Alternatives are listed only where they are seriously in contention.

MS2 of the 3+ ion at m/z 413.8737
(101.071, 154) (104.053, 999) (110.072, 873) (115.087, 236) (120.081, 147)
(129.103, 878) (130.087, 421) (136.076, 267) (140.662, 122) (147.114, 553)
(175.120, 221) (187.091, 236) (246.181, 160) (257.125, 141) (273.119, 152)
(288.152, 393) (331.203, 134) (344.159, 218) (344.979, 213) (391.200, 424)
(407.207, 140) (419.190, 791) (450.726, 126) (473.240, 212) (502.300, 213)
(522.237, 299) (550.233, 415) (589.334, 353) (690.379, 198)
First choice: RMMMTSGQAVK
Assignment confidence: 99%
Mods: none
Matched intensity: 70%
Bond coverage: 7 of 10
Precursor neutral mass: 1238.599 Da
Order not fixed by the main ion series: R1-M2, G7-A9
Fragment ions: Imm-Q at 101.071, Imm-M at 104.053, y1-H2O at 129.103, y1-NH3 at 130.087, y1 at 147.114, y2 at 246.181, internal GQA at 257.125, internal SGQ at 273.119, b2 at 288.152, internal SGQA at 344.159, a3 at 391.200, b3 at 419.190, y5 at 502.300, a4 at 522.237, b4 at 550.233, y6 at 589.334, y7 at 690.379

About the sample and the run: The material is from Saccharomyces cerevisiae. Proteolytic enzyme: trypsin. For these spectra the fragmentation method was HCD.